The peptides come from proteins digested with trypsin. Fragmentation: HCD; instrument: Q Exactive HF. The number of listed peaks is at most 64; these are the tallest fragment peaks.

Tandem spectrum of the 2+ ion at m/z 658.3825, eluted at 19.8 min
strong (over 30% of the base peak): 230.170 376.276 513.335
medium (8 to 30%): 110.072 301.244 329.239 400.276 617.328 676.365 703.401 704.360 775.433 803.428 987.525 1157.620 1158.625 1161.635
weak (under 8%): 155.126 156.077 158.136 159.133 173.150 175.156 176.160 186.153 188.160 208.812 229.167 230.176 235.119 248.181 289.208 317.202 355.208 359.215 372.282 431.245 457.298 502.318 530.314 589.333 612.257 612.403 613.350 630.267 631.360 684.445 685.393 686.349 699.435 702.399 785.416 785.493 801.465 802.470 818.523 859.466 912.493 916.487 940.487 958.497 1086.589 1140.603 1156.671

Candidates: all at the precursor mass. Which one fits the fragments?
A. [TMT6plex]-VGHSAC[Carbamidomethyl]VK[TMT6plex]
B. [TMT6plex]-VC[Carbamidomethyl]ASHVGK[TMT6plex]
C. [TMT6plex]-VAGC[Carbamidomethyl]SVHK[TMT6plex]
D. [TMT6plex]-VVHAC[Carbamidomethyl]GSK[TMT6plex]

Candidate C, [TMT6plex]-VAGC[Carbamidomethyl]SVHK[TMT6plex].

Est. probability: 99%
Annotation: 110.07: imm. H, 230.17: whole tag, 301.24: a1, 329.24: b1, 372.28: a2, 376.28: y1, 400.28: b2, 457.30: b3, 513.34: y2, 589.33: a4, 612.40: y3, 617.33: b4, 676.37: a5, 686.35: b5-H2O, 699.44: y4, 704.36: b5, 775.43: a6, 785.42: b6-H2O, 803.43: b6, 859.47: y5, 912.49: a7, 916.49: y6, 940.49: b7, 987.53: y7